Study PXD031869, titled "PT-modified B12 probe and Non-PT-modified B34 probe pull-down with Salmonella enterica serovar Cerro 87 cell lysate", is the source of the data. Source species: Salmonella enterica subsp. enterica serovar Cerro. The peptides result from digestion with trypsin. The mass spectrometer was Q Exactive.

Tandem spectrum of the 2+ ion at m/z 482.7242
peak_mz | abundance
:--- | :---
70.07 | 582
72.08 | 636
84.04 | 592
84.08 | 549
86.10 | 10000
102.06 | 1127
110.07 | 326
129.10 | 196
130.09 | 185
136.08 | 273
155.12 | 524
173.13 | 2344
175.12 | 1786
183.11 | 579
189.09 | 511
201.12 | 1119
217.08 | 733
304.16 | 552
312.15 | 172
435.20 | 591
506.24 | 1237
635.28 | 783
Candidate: LSEEAMER
Estimated probability: 99%
Also possible: n/a
Precursor error: +0.7 ppm
Matched intensity: 87%
Bond coverage: 6 of 7
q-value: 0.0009
Neutral mass: 963.434 Da
Order not shown by the fragments: L1-S2
Annotation: 84.04: Imm-E-H2O, 86.10: Imm-L/I, 102.06: Imm-E, 173.13: a2, 175.12: y1, 183.11: b2-H2O, 189.09: internal SE-CO, 201.12: b2, 217.08: internal SE, 304.16: y2, 312.15: b3-H2O, 435.20: y3, 506.24: y4, 635.28: y5